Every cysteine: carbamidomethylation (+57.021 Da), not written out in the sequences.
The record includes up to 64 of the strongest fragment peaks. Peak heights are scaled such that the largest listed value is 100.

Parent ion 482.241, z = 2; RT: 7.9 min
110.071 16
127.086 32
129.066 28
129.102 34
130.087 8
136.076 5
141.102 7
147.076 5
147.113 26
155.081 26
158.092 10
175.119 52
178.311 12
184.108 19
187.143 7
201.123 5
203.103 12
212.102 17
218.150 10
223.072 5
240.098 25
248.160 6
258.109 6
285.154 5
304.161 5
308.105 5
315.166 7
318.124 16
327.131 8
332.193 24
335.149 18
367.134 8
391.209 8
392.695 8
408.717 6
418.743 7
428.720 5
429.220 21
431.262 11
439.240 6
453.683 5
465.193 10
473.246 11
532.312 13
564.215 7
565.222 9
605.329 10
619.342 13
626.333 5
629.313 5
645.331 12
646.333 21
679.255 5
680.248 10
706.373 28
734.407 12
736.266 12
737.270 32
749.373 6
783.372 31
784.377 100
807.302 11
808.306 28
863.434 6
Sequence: EQSSTVNAK
Match confidence: very strong, 99%
Calculated mass: 962.4669 Da | Bond coverage: 7 of 8 | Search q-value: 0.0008 | Source protein: ATP-binding cassette sub-family F member 3 (ABCF3, Q9NUQ8) | Precursor neutral mass: 962.467 Da | Residues whose order the peaks leave open: E1-Q2
Peak annotations: 129.102 -> y_1-18, 130.087 -> y_1-17, 147.113 -> y_1, 201.123 -> y_2-17, 218.150 -> y_2, 240.098 -> b_2-18, 258.109 -> b_2, 285.154 -> internal-VNA, 315.166 -> y_3-17, 327.131 -> b_3-18, 332.193 -> y_3, 408.717 -> y_8-18^2, 431.262 -> y_4, 532.312 -> y_5, 619.342 -> y_6, 706.373 -> y_7

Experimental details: Organism of origin: Homo sapiens. HEK293T cells overexpressing Flag-tagged Amuc_2172 or control vector; anti-Flag magnetic bead immunoprecipitation; LC-MS/MS on Orbitrap Fusion Lumos. Experimental condition: strain: HEK293T; material: cells; genotype: control vector; treatment: control (empty vector); extract: anti-Flag immunoprecipitation. The enzyme used for digestion was trypsin. Measured on Orbitrap Fusion Lumos (HCD).